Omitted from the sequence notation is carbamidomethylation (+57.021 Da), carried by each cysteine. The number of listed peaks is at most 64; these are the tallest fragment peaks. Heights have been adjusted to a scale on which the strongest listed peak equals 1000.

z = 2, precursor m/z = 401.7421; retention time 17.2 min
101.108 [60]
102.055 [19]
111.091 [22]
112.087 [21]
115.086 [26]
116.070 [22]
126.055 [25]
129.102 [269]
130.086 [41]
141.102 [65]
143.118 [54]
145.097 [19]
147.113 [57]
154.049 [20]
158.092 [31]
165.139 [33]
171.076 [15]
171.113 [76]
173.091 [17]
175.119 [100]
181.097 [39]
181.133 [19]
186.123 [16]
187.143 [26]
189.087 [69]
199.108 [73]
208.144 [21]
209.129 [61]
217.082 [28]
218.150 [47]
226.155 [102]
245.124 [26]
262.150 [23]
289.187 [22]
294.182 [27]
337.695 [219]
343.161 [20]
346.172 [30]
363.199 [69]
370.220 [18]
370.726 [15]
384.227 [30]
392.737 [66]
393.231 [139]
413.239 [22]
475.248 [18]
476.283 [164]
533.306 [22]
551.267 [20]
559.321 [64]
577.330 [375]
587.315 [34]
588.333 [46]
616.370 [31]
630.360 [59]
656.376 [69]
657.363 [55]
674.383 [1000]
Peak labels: 175.12 is y1 +R | 262.15 is y2 +S | 363.20 is y3 +T | 476.28 is y4 +L | 577.33 is y5 +T | 674.38 is y6 +P | 337.70 is y6^2+ | 226.16 is b2 +KP | 158.09 is y1-17 | 245.12 is y2-17 | 346.17 is y3-17 | 559.32 is y5-18 | 656.38 is y6-18 | 208.14 is b2-18 | 209.13 is b2-17 | 101.11 is a1 | 392.74 is precursor-18^2+ | 393.23 is precursor-17^2+ | 171.08 is internal TS-18 | 171.11 is internal PT-28 | 181.10 is internal PT-18 | 189.09 is internal TS | 199.11 is internal PT | 413.24 is internal PTLT | 112.09 is imm(R-17)
Peptide matches:
1) KPTLTSR - very high, 99%
Modifications: none
Calculated mass: 801.4709 Da
Matched intensity: 70%
Backbone bonds with an ion: 6 of 6
Observed mass: 801.470 Da
Order not shown by the fragments: none

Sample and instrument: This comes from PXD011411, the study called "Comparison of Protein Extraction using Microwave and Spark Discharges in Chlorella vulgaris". The sample comes from Chlorella vulgaris. Cleavage enzyme: trypsin. Spectra were recorded on Q Exactive using HCD fragmentation.